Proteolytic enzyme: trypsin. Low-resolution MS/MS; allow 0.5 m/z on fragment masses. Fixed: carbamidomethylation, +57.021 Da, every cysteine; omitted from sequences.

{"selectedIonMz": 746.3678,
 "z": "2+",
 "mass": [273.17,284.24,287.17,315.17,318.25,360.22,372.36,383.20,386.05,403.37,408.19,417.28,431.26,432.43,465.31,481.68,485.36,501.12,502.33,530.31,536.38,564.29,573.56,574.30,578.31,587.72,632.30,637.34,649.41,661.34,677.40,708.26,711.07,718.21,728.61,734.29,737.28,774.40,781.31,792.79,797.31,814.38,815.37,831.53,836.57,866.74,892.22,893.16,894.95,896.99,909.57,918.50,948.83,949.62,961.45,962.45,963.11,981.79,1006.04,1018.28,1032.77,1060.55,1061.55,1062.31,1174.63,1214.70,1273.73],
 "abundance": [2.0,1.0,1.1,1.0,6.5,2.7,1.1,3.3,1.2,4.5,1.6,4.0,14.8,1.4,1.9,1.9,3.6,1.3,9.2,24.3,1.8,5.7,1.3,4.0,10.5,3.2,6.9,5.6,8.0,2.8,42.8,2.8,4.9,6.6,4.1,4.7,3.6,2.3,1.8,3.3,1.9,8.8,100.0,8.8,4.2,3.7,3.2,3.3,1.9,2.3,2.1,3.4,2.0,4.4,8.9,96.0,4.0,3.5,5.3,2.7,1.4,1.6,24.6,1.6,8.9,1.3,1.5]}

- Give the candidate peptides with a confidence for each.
  FAVLVFPGSNCDR[Label:13C(6)15N(4)]
Assignment confidence: 0.99

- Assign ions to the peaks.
  574.30 y4, 661.34 y5, 815.37 y7, 962.45 y8, 1061.55 y9, 1174.63 y10, 637.34 y11++, 318.25 b3, 431.26 b4, 530.31 b5, 677.40 b6, 774.40 b7, 831.53 b8, 918.50 b9, 403.37 a4, 502.33 a5, 649.41 a6, 432.43 b4 13C